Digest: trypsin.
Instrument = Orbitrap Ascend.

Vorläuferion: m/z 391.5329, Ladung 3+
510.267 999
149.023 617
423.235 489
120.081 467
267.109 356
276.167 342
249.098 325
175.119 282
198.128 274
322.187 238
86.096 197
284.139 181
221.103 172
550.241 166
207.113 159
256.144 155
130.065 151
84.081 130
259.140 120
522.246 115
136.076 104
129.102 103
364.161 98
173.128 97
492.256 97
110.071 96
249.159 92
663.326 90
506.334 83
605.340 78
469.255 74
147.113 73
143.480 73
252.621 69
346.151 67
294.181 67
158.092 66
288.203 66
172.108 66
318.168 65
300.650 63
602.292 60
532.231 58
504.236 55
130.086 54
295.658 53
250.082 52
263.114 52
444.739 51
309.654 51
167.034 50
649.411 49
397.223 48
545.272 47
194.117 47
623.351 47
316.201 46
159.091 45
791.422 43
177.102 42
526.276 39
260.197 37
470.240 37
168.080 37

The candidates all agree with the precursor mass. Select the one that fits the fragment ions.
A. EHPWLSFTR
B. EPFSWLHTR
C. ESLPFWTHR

Answer: A
Count the b and y ions that match: 9 for A, 3 for B and 2 for C.

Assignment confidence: 99%
Ion assignments:
mz,ion
175.119,y1
276.167,y2
423.235,y3
510.267,y4
623.351,y5
267.109,b2
364.161,b3
550.241,b4
663.326,b5
158.092,y1-NH3
259.140,y2-NH3
492.256,y4-H2O
605.340,y5-H2O
791.422,y6-H2O
444.739,y7-H2O++
249.098,b2-H2O
346.151,b3-H2O
532.231,b4-H2O
522.246,a4
256.144,internal PW-CO
284.139,internal PW
397.223,internal PWL
86.096,Imm-L/I
110.071,Imm-H
120.081,Imm-F
159.091,Imm-W